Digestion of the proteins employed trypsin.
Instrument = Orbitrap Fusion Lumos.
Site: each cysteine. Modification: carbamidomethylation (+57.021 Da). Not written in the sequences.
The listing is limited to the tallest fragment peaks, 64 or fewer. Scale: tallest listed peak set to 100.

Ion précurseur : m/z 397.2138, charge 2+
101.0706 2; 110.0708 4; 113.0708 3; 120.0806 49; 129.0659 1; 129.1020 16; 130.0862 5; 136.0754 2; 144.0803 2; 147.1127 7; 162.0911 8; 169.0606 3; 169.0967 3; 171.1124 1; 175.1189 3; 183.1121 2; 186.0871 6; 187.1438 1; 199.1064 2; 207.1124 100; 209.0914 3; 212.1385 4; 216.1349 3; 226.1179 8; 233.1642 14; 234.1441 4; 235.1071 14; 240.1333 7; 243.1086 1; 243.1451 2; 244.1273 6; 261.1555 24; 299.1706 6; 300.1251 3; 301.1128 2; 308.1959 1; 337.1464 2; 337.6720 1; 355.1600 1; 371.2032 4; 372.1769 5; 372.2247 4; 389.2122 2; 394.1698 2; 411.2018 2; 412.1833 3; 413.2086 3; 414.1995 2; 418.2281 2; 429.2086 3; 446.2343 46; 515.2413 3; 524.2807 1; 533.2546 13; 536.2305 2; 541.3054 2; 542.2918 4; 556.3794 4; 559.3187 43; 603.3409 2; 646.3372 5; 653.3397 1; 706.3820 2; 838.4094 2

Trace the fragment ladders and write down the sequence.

Precursor m/z = 397.2138, charge = 2+, neutral mass = 792.413 Da.

Start at 19.018 (water plus a proton) and follow the y series from the C-terminus:
y1 147.1127: +128.0949 = K
y2 261.1555: +114.0428 = N
y3 389.2122: +128.0567 = Q
y4 446.2343: +57.0221 = G
y5 559.3187: +113.0844 = L/I
y6 706.3820: +147.0633 = F
Mass difference, last y ion to MH+: 87.04 = S

Spectrum assigned to SFIGQNK (calc. 792.413 Da). The ladders do not distinguish L from I.

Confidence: 0.99
Annotated peaks:
- a2, 207.1124
- imm(F), 120.0806
- y4, 446.2343
- y5, 559.3187
- y2, 261.1555
- y1-H2O, 129.1020
- b2, 235.1071
- y1, 147.1127
- y2-NH3, 244.1273
- int. GQ, 186.0871
- int. IGQ, 299.1706
- y1-NH3, 130.0862
- y5-NH3, 542.2918
- y3-H2O, 371.2032
- y4-NH3, 429.2086
- imm(Q), 101.0706
- y2-H2O, 243.1451
- y6, 706.3820
- y3, 389.2122
- int. QN, 243.1086
- int. IG, 171.1124